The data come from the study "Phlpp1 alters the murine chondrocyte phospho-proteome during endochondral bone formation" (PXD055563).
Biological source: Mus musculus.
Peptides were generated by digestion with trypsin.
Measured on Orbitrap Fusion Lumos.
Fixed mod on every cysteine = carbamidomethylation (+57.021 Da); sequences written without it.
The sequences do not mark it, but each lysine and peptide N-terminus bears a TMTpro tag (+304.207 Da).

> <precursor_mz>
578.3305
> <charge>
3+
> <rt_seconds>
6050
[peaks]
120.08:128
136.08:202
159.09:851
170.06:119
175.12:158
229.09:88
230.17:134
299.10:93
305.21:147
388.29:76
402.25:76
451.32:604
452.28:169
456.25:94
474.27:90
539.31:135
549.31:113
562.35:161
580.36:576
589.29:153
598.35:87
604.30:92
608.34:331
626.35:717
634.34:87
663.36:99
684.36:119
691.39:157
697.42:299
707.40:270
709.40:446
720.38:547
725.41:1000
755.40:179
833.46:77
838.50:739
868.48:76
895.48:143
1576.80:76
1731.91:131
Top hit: FSSVLWEEK, 0.99
PTMs: only the fixed ones
Elemental formula: C69[13C]14H127N13[15N]4O22
Residues the ladder does not order: none
Identified fragments: 120.08 Imm-F, 159.09 Imm-W, 305.21 intact tag, 451.32 y1, 452.28 b1, 539.31 b2, 562.35 y2-H2O, 580.36 y2, 598.35 a3, 608.34 b3-H2O, 626.35 b3, 691.39 y3-H2O, 697.42 a4, 707.40 b4-H2O, 709.40 y3, 725.41 b4, 838.50 b5, 895.48 y4